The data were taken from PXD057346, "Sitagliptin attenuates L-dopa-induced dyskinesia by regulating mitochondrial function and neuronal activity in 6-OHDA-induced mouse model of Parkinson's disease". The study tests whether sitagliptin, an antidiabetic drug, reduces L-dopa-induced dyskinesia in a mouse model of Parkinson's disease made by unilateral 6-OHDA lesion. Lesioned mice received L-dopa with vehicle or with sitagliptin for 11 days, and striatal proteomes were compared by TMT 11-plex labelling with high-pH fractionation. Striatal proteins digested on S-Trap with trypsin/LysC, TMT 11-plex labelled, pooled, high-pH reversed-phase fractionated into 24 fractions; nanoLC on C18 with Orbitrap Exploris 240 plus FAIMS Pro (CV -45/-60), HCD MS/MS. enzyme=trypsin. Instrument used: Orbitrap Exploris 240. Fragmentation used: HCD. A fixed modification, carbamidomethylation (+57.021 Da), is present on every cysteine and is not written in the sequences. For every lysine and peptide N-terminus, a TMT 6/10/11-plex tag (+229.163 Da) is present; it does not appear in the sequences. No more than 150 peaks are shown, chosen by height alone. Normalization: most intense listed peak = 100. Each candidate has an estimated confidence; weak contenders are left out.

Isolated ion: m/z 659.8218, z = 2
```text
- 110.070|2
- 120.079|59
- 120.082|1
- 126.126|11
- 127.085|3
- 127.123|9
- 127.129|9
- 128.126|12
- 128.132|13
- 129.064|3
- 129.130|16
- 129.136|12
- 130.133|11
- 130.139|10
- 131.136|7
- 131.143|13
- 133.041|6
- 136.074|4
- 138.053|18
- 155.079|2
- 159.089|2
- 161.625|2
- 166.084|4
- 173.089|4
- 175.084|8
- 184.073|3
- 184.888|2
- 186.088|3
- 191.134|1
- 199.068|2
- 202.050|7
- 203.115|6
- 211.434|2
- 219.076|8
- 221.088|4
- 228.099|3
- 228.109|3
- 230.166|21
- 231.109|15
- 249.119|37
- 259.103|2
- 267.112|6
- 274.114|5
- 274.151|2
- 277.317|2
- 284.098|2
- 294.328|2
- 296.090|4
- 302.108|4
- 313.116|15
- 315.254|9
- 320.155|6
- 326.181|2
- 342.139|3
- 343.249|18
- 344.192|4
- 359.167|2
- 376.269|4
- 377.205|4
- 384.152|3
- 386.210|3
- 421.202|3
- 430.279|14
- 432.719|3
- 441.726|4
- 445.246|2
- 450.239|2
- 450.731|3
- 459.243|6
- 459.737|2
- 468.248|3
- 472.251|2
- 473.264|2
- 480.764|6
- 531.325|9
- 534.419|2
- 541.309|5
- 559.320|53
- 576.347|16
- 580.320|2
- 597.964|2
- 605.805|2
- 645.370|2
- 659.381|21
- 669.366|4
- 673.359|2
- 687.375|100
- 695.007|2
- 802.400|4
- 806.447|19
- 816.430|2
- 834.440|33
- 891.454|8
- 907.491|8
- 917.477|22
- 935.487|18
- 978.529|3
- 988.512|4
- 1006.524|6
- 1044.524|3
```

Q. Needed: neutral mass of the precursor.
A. 1317.629 Da [(m/z − 1.00728) × 2].

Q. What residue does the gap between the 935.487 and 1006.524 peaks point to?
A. Observed difference: 71.037. Matching residue: alanine (A). Residue mass: 71.037.

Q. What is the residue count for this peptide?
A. 9 amino acid residues.

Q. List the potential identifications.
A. ISEQFTAM[+15.9949]F [99%]

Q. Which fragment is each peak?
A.
120.08	immonium F
126.13	tag reporter
127.12	tag reporter
127.13	tag reporter
128.13	tag reporter
128.13	tag reporter
129.13	tag reporter
129.14	tag reporter
130.13	tag reporter
130.14	tag reporter
131.14	tag reporter
131.14	tag reporter
155.08	internal TA-H2O
166.08	y1
173.09	internal TA
219.08	internal AM[+15.9949]
230.17	whole tag
249.12	y2-CH4SO
313.12	y2
315.25	a1
320.16	y3-CH4SO
343.25	b1
384.15	y3
421.20	y4-CH4SO
430.28	b2
531.33	a3
541.31	b3-H2O
559.32	b3
659.38	a4
669.37	b4-H2O
687.38	b4
806.45	a5
816.43	b5-H2O
834.44	b5
907.49	a6
917.48	b6-H2O
935.49	b6
978.53	a7
988.51	b7-H2O
1006.52	b7

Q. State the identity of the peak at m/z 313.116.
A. The signal at m/z 313.116 corresponds to y2, namely the last 2 residues (MF), charge 1+.